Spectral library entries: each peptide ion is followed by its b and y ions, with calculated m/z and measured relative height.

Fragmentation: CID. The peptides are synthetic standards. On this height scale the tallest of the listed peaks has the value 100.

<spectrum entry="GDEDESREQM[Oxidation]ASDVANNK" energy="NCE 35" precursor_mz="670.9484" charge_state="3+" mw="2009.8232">
<masses>261.156 302.098 330.669 374.185 375.199 395.154 409.704 417.125 446.236 459.675 483.221 523.705 545.304 546.168 547.251 597.222 632.741 633.200 660.331 689.823 733.770 747.363 783.305 789.301 797.860 818.400 855.373 875.845 918.344 919.895 932.866 965.436 1046.402 1093.494 1193.438 1264.475</masses>
<heights>13.0 7.0 7.0 2.0 37.0 2.0 9.0 14.0 86.0 15.0 15.0 24.0 23.0 29.0 18.0 84.0 51.0 46.0 100.0 14.0 65.0 57.0 60.0 24.0 45.0 93.0 31.0 12.0 15.0 23.0 16.0 20.0 7.0 1.0 9.0 3.0</heights>
<ion>"y2" "b3" "y6²⁺" "y7²⁺" "y3" "b7²⁺" "y8²⁺" "b4" "y4" "b8²⁺" "y9²⁺" "b9²⁺" "y5" "b5" "y10²⁺" "b10²⁺" "b11²⁺" "b6" "y6" "y12²⁺" "b13²⁺" "y7" "b14²⁺" "b7" "y14²⁺" "y8" "y15²⁺" "b16²⁺" "b8" "y16²⁺" "b17²⁺" "y9" "b9" "y10" "b10" "b11"</ion>
</spectrum>

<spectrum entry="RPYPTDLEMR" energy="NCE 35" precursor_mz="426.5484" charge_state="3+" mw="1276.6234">
<masses>254.161 274.647 306.159 308.166 332.160 365.680 417.224 422.222 435.202 486.743 512.742 548.286 615.325 663.313 730.352</masses>
<heights>100.0 18.2 36.4 18.2 13.6 9.1 36.4 4.5 45.5 18.2 81.8 18.2 9.1 18.2 13.6</heights>
<ion>"b2" "y4²⁺" "y2" "b5²⁺" "y5²⁺" "b6²⁺" "b3" "b7²⁺" "y3" "b8²⁺" "y8²⁺" "y4" "b5" "y5" "b6"</ion>
</spectrum>

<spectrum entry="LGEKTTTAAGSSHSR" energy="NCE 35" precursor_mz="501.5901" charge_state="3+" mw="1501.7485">
<masses>171.113 175.119 200.109 243.625 262.151 287.141 300.155 315.676 351.170 366.200 386.688 399.210 401.719 428.250 437.212 465.748 486.242 487.736 529.298 538.260 573.274 602.307 621.310 630.295 664.826 666.829 695.339 701.333 731.393 772.370 802.430 873.417 930.489 1017.521</masses>
<heights>4.0 2.0 6.0 8.0 10.0 14.0 4.0 33.0 38.0 4.0 20.0 18.0 11.0 16.0 12.0 8.0 37.0 7.0 7.0 20.0 29.0 16.0 7.0 100.0 5.0 12.0 27.0 30.0 14.0 8.0 34.0 12.0 4.0 2.0</heights>
<ion>"b2" "y1" "y3²⁺" "y4²⁺" "y2" "y5²⁺" "b3" "b6²⁺" "y7²⁺" "b7²⁺" "y8²⁺" "y3" "b8²⁺" "b4" "y9²⁺" "b10²⁺" "y4" "y10²⁺" "b5" "y11²⁺" "y5" "y12²⁺" "b13²⁺" "y6" "b14²⁺" "y13²⁺" "y14²⁺" "y7" "b7" "y8" "b8" "y9" "b10" "b11"</ion>
</spectrum>

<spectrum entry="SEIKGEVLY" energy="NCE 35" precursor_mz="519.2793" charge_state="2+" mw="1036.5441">
<masses>182.081 217.082 295.165 330.166 372.200 394.234 411.242 428.742 458.261 580.298 644.325 708.393 743.393 821.477 856.477</masses>
<heights>44.0 8.0 18.0 4.0 1.0 3.0 3.0 21.0 3.0 3.0 4.0 6.0 30.0 18.0 100.0</heights>
<ion>"y1" "b2" "y2" "b3" "b7²⁺" "y3" "y7²⁺" "b8²⁺" "b4" "y5" "b6" "y6" "b7" "y7" "b8"</ion>
</spectrum>

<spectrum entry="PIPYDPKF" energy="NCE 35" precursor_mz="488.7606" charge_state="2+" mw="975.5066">
<masses>166.086 308.197 391.234 406.221 471.260 586.287 683.340 811.435</masses>
<heights>28.6 28.6 100.0 42.8 42.8 42.8 14.3 42.8</heights>
<ion>"y1" "b3" "y3" "b7²⁺" "b4" "b5" "b6" "b7"</ion>
</spectrum>

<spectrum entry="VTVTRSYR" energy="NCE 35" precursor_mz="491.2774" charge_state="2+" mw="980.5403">
<masses>175.119 201.123 279.174 300.192 338.182 341.685 391.219 401.239 404.222 425.214 441.743 557.341 581.315 644.373 682.363 781.432 807.436 882.479</masses>
<heights>100.0 70.4 3.7 3.7 22.2 18.5 44.4 11.1 7.4 96.3 85.2 33.3 11.1 22.2 14.8 25.9 100.0 3.7</heights>
<ion>"y1" "b2" "b5²⁺" "b3" "y2" "y5²⁺" "y6²⁺" "b4" "b7²⁺" "y3" "y7²⁺" "b5" "y4" "b6" "y5" "y6" "b7" "y7"</ion>
</spectrum>

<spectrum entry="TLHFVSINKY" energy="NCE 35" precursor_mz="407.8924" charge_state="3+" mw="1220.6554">
<masses>182.081 215.139 250.137 269.155 299.671 310.176 312.671 343.187 352.198 362.205 399.729 424.219 499.266 504.269 520.798 537.303 560.811 598.335 624.335 685.367</masses>
<heights>7.0 4.7 4.7 20.9 46.5 4.7 46.5 18.6 7.0 4.7 14.0 100.0 9.3 30.2 7.0 51.2 20.9 32.6 97.7 20.9</heights>
<ion>"y1" "b2" "b4²⁺" "y4²⁺" "b5²⁺" "y2" "y5²⁺" "b6²⁺" "b3" "y6²⁺" "b7²⁺" "y3" "b4" "y8²⁺" "b9²⁺" "y4" "y9²⁺" "b5" "y5" "b6"</ion>
</spectrum>

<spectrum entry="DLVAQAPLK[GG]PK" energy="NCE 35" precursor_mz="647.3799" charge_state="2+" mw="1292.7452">
<masses>229.118 244.166 328.187 399.224 448.272 483.790 486.303 525.801 527.282 533.324 589.866 598.320 599.388 696.440 767.477 808.456 895.536 966.573 1050.594 1065.641</masses>
<heights>18.0 22.0 28.0 19.0 2.0 17.0 8.0 8.0 11.0 24.0 13.0 41.0 10.0 100.0 65.0 7.0 33.0 37.0 34.0 3.0</heights>
<ion>"b2" "y2" "b3" "b4" "y7²⁺" "y8²⁺" "y3" "b9²⁺" "b5" "y9²⁺" "y10²⁺" "b6" "y4" "y5" "y6" "b8" "y7" "y8" "b9" "y9"</ion>
</spectrum>

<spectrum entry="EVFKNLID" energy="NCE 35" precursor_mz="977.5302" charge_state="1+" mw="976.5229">
<masses>376.187 474.256 504.282 602.351 618.325 731.409 749.419 844.493 848.488</masses>
<heights>5.0 2.0 10.0 15.0 15.0 49.0 27.0 100.0 2.0</heights>
<ion>"b3" "y4" "b4" "y5" "b5" "b6" "y6" "b7" "y7"</ion>
</spectrum>

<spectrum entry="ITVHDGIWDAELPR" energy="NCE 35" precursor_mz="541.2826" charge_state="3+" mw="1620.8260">
<masses>175.119 215.139 226.137 272.172 283.650 293.171 312.161 314.207 350.685 368.703 385.256 443.725 451.266 461.743 500.267 514.298 519.256 528.777 554.775 566.293 585.336 586.291 619.296 623.315 654.820 675.838 700.362 704.354 724.364 736.399 754.878 886.442 922.478 1037.505 1108.542 1237.585</masses>
<heights>9.8 3.3 3.3 26.2 1.6 8.2 3.3 8.2 13.1 3.3 50.8 63.9 11.5 54.1 4.9 82.0 73.8 67.2 29.5 6.6 52.4 16.4 36.1 8.2 9.8 16.4 49.2 100.0 21.3 54.1 13.1 6.6 16.4 6.6 1.6 1.6</heights>
<ion>"y1" "b2" "b4²⁺" "y2" "b5²⁺" "y5²⁺" "b6²⁺" "b3" "y6²⁺" "b7²⁺" "y3" "y7²⁺" "b4" "b8²⁺" "y8²⁺" "y4" "b9²⁺" "y9²⁺" "b10²⁺" "b5" "y5" "y10²⁺" "b11²⁺" "b6" "y11²⁺" "b12²⁺" "y6" "y12²⁺" "b13²⁺" "b7" "y13²⁺" "y7" "b8" "b9" "b10" "b11"</ion>
</spectrum>

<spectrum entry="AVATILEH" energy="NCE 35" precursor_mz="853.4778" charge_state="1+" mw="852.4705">
<masses>285.119 343.198 398.203 456.282 511.287 569.366 612.335 683.372 698.408 782.441</masses>
<heights>14.6 14.6 95.1 31.7 36.6 46.3 46.3 97.6 100.0 34.2</heights>
<ion>"y2" "b4" "y3" "b5" "y4" "b6" "y5" "y6" "b7" "y7"</ion>
</spectrum>